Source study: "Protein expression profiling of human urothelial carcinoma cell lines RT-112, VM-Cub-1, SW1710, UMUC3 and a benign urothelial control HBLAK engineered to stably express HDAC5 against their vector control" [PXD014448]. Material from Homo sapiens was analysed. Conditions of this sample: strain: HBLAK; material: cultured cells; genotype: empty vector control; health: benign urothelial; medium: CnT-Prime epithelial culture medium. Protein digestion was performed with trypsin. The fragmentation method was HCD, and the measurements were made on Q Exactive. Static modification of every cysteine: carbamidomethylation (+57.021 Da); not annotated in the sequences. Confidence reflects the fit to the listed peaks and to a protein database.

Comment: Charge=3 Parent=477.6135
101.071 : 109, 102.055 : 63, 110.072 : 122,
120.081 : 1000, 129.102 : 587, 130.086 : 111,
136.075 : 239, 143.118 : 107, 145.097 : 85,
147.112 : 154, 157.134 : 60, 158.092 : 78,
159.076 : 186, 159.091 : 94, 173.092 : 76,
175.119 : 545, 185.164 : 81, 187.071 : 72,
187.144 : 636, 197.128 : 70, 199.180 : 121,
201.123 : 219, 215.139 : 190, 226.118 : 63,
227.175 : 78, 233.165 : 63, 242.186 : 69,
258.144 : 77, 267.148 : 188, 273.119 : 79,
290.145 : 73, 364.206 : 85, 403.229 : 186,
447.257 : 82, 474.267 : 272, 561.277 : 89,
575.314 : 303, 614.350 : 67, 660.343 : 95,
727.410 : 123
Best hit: TILKDATLTALDR - firm
Modifications: none
Calculated monoisotopic mass: 1429.8140 Da
Mass error: +3.2 ppm
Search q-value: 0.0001
Species: Homo sapiens
Neutral mass: 1429.819 Da
Residues whose order the peaks leave open: T1-I2, L3-L8
Peak identities: 187.144 (a2), 175.119 (y1), 575.314 (y5), 474.267 (y4), 215.139 (b2), 403.229 (y3), 273.119 (y2-NH3), 158.092 (y1-NH3), 290.145 (y2), 197.128 (b2-H2O)